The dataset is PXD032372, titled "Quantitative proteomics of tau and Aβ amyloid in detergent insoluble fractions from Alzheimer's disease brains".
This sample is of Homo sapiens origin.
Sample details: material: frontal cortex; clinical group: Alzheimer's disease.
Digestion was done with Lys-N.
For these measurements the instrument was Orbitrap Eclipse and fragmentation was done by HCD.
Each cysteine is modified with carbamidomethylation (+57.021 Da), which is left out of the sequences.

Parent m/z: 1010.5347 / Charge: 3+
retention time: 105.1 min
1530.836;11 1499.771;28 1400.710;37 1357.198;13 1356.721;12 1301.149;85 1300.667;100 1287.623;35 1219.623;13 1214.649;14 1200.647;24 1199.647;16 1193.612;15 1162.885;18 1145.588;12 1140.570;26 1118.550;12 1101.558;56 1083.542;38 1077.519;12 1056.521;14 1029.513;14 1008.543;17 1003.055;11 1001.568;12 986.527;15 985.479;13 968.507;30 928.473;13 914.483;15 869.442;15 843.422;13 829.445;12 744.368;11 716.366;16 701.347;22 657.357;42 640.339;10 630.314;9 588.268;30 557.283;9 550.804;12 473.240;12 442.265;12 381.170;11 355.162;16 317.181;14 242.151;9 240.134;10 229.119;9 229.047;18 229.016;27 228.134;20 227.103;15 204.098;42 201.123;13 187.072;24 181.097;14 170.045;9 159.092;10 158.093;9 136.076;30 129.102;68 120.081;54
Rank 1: KELASQPDVDGFLVGGASLKPEFVDIINA (probable, 90%)
Modifications: none; Molecular formula: C137H217N33O44; Intensity explained: 49%; Bond coverage: 13 of 28; Species: Homo sapiens; Precursor neutral mass: 3028.582 Da
Fragment assignments:
imm F	120.081
y2-NH3	187.072
internal SL	201.123
y2	204.098
internal PE	227.103
internal IN	228.134
internal DI	229.119
b2-H2O	240.134
y3	317.181
b4	442.265
internal PEFV	473.240
internal PEFVD	588.268
b6-NH3	640.339
b6	657.357
internal PEFVDI	701.347
b8	869.442
b9	968.507
b10	1083.542
b11	1140.570
b23++	1193.612
b12	1287.623
b25++	1300.667
b26++	1357.198
b13	1400.710
b14	1499.771
y15	1530.836